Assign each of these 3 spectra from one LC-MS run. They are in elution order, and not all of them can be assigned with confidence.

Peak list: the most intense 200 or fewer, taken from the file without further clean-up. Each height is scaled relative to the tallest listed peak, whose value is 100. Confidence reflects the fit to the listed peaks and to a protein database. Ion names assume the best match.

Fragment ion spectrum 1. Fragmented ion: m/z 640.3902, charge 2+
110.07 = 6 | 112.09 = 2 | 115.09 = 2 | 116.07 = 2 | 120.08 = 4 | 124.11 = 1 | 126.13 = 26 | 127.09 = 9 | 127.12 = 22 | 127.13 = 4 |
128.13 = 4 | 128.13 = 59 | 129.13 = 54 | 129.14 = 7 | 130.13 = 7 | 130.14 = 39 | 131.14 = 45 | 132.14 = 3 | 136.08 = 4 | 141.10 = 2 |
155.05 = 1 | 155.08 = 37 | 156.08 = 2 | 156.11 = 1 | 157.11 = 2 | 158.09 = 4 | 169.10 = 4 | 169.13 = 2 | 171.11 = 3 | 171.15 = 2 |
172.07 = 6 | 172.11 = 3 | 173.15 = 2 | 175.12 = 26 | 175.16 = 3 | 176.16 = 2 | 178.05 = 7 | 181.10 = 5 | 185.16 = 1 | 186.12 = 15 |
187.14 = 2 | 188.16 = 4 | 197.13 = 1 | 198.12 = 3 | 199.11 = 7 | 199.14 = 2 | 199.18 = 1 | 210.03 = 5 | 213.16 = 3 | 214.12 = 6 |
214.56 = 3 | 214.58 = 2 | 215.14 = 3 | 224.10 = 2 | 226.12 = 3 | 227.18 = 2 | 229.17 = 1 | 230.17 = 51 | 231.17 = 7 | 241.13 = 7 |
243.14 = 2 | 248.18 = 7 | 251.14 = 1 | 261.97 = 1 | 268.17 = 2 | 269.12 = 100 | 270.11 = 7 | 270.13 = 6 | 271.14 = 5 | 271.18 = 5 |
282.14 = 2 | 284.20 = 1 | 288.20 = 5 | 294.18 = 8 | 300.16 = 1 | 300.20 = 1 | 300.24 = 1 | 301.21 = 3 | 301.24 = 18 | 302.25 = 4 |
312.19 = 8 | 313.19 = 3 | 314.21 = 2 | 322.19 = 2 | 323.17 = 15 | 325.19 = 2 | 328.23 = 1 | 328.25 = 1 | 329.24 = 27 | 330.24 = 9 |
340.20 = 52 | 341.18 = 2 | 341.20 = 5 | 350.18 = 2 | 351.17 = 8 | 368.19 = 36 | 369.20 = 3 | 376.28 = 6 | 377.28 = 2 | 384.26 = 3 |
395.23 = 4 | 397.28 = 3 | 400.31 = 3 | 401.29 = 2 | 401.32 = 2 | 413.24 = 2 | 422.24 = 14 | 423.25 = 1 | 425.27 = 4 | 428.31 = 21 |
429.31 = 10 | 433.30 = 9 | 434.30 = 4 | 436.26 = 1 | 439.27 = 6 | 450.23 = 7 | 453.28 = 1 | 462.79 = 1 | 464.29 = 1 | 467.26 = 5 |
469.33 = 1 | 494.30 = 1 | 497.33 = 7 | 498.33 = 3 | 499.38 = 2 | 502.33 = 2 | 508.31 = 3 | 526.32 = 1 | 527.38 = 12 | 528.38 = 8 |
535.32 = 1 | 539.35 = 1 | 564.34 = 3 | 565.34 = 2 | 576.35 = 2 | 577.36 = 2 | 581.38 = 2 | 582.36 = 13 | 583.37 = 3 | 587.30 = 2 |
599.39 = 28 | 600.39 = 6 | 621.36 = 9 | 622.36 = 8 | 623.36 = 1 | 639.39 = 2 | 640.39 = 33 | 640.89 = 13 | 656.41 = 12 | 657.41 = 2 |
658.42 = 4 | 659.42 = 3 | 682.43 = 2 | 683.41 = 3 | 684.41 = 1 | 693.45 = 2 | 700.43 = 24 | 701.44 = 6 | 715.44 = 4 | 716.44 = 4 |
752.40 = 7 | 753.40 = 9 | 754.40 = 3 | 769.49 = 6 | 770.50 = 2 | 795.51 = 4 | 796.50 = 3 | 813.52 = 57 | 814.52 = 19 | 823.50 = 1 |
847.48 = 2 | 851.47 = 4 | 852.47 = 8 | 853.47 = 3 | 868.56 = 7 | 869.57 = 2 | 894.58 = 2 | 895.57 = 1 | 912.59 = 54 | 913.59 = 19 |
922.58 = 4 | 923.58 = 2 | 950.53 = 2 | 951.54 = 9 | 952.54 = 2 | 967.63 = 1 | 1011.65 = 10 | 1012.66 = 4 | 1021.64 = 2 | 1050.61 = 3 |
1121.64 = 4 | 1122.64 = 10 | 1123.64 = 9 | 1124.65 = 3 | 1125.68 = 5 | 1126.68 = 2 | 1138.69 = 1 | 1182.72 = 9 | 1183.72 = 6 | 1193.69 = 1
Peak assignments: [(376.28, "y1+"), (433.30, "y2+"), (564.34, "y3+"), (621.36, "y4+"), (752.40, "y5+"), (851.47, "y6+"), (950.53, "y7+"), (329.24, "b1+"), (428.31, "b2+"), (527.38, "b3+"), (658.42, "b4+"), (715.44, "b5+"), (368.19, "y5-NH3++"), (467.26, "y7-NH3++"), (301.24, "a1+"), (400.31, "a2+"), (499.38, "a3+"), (230.17, "tag ion"), (126.13, "reporter"), (127.12, "reporter"), (127.13, "reporter"), (128.13, "reporter"), (128.13, "reporter"), (129.13, "reporter"), (129.14, "reporter"), (130.13, "reporter"), (130.14, "reporter"), (131.14, "reporter"), (132.14, "reporter 13C"), (231.17, "tag ion 13C"), (302.25, "a1+ 13C"), (330.24, "b1+ 13C"), (377.28, "y1+ 13C"), (429.31, "b2+ 13C"), (434.30, "y2+ 13C"), (528.38, "b3+ 13C"), (565.34, "y3+ 13C"), (622.36, "y4+ 13C"), (659.42, "b4+ 13C"), (716.44, "b5+ 13C"), (753.40, "y5+ 13C"), (754.40, "y5+ 13C2"), (852.47, "y6+ 13C"), (853.47, "y6+ 13C2"), (951.54, "y7+ 13C"), (952.54, "y7+ 13C2")]
Likeliest peptide: (+229.16)-VVVMGMGK(+229.16) at M+1 - near certain, 99%
Modifications: a TMT 6/10/11-plex tag on the N-terminus and a TMT 6/10/11-plex tag on K8 | Explained intensity: 38%

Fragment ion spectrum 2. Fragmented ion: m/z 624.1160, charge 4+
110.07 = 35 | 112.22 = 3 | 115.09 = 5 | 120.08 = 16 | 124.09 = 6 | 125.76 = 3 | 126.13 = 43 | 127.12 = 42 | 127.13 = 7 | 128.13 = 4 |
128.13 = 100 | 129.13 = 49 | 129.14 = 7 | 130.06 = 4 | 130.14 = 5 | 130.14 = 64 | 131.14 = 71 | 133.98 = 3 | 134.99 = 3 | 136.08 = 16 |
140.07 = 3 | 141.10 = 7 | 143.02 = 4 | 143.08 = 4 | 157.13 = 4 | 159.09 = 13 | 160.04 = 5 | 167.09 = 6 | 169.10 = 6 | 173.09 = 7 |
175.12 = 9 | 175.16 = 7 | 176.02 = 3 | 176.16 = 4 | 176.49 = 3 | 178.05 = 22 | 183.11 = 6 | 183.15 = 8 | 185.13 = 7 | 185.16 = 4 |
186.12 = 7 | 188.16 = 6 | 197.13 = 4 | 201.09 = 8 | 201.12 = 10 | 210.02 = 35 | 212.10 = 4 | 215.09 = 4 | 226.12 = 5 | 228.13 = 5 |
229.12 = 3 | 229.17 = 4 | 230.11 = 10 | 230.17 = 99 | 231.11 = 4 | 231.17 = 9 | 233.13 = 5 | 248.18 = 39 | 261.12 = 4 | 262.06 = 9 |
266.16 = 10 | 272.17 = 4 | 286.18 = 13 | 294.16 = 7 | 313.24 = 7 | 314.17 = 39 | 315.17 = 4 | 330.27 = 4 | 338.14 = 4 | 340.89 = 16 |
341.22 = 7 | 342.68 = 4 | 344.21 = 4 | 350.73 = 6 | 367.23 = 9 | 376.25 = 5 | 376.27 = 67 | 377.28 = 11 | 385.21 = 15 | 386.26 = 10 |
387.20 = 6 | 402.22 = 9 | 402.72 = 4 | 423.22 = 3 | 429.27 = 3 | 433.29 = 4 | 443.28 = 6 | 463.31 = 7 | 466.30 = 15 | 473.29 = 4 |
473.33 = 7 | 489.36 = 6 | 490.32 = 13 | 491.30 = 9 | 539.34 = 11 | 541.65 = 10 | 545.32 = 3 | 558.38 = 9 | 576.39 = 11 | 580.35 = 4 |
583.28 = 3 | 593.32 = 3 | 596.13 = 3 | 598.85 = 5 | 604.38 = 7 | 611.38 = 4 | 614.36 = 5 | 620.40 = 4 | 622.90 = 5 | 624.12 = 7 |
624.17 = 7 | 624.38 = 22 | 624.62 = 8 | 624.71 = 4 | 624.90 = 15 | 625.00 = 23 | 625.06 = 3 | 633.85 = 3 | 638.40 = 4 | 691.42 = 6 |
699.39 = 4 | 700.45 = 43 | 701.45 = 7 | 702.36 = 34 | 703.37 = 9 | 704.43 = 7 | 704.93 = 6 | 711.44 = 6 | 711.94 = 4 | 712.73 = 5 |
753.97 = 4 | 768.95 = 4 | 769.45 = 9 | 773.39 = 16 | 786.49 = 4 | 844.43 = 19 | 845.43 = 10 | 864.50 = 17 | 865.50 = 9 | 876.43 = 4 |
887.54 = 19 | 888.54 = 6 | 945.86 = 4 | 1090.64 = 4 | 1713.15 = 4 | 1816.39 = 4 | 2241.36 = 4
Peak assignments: [(376.27, "y1+"), (491.30, "y2+"), (604.38, "y3+"), (864.50, "y5+"), (611.38, "y6++"), (711.44, "y8++"), (768.95, "y9++"), (712.73, "y16+++"), (429.27, "b3+"), (702.36, "b6+"), (773.39, "b7+"), (844.43, "b8+"), (473.29, "y2-H2O+"), (887.54, "y12-H2O++"), (212.10, "int(AGT-H2O)"), (230.11, "int(AGT)"), (558.38, "int(SLK(+229.16))"), (136.08, "imm. Y"), (230.17, "tag ion"), (126.13, "reporter"), (127.12, "reporter"), (127.13, "reporter"), (128.13, "reporter"), (128.13, "reporter"), (129.13, "reporter"), (129.14, "reporter"), (130.14, "reporter"), (130.14, "reporter"), (131.14, "reporter"), (231.17, "tag ion 13C"), (377.28, "y1+ 13C"), (703.37, "b6+ 13C"), (711.94, "y8++ 13C"), (845.43, "b8+ 13C"), (865.50, "y5+ 13C")]
Likeliest peptide: (+229.16)-AGAGTDAAIDSLK(+229.16)PYLDK(+229.16) - very likely, 90%
Modifications: a TMT 6/10/11-plex tag on the N-terminus, a TMT 6/10/11-plex tag on K13 and a TMT 6/10/11-plex tag on K18 | Explained intensity: 47%

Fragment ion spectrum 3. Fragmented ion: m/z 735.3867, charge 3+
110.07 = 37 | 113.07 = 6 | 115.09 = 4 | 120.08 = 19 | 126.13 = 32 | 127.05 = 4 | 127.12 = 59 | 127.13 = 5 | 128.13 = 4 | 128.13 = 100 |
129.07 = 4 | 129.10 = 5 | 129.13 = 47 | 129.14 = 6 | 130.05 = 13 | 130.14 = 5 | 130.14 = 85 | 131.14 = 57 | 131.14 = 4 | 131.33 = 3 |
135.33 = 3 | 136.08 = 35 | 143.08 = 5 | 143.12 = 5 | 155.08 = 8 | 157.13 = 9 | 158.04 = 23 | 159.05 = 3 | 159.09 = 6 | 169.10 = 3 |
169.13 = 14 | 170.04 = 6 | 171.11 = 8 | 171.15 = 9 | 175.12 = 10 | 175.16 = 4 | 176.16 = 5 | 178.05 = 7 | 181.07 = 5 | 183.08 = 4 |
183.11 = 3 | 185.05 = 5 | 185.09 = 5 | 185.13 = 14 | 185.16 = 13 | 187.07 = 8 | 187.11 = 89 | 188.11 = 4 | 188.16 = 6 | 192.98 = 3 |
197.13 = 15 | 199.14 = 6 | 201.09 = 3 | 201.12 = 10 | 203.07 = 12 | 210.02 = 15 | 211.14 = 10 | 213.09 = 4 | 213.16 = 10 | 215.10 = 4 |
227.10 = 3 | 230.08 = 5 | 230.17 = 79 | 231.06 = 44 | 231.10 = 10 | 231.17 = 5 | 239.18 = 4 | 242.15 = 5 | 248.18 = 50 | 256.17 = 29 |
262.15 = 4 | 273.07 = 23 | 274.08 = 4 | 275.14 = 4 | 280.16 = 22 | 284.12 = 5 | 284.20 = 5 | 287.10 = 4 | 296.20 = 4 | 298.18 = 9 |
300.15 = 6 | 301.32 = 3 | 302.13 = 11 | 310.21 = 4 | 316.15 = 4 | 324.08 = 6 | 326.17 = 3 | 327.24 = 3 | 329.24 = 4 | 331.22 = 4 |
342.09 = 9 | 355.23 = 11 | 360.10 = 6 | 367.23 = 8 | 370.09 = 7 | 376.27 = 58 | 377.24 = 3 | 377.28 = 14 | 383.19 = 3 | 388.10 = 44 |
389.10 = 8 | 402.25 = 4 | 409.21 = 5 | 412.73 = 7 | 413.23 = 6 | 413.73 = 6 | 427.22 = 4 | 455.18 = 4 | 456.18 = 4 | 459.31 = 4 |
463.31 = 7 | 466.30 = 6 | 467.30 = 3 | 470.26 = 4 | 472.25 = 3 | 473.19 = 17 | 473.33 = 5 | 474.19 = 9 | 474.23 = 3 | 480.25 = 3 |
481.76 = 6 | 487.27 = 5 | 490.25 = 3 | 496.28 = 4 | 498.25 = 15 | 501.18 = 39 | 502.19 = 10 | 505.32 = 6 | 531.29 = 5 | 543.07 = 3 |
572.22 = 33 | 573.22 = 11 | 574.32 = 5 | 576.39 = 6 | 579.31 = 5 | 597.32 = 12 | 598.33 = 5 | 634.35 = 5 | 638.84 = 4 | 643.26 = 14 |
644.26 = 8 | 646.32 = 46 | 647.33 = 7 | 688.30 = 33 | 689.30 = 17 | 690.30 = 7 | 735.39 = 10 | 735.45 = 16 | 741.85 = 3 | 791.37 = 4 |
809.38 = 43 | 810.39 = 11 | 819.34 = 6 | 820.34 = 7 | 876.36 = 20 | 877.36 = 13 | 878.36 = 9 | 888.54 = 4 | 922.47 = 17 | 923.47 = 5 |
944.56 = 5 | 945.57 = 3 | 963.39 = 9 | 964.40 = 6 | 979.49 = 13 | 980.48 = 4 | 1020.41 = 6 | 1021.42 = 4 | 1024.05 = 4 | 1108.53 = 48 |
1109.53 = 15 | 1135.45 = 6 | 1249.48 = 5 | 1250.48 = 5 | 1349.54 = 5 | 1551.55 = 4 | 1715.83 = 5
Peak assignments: [(187.11, "y2+"), (331.22, "b1+"), (402.25, "b2+"), (531.29, "b3+"), (646.32, "b4+"), (809.38, "b5+"), (922.47, "b6+"), (979.49, "b7+"), (1108.53, "b8+"), (169.10, "y2-H2O+"), (791.37, "b5-H2O+"), (735.39, "precursor+++"), (280.16, "int(PVT-H2O)"), (284.12, "int(GEP)"), (284.20, "int(AVI)"), (298.18, "int(PVT)"), (300.15, "int(LGE)"), (302.13, "int(TEA)"), (326.17, "int(EPV)"), (383.19, "int(GEPV)"), (427.22, "int(EPVT)"), (498.25, "int(PVTEA)"), (597.32, "int(PVTEAV)"), (136.08, "imm. Y"), (230.17, "tag ion"), (126.13, "reporter"), (127.12, "reporter"), (127.13, "reporter"), (128.13, "reporter"), (128.13, "reporter"), (129.13, "reporter"), (129.14, "reporter"), (130.14, "reporter"), (130.14, "reporter"), (131.14, "reporter"), (131.14, "reporter"), (188.11, "y2+ 13C"), (231.17, "tag ion 13C"), (598.33, "int(PVTEAV) 13C"), (647.33, "b4+ 13C"), (810.39, "b5+ 13C"), (923.47, "b6+ 13C"), (980.48, "b7+ 13C"), (1109.53, "b8+ 13C")]
Likeliest peptide: (+229.16)-TAEDYLGEPVTEAVITVPA - likely, 80%

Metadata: Protein digestion was performed with trypsin.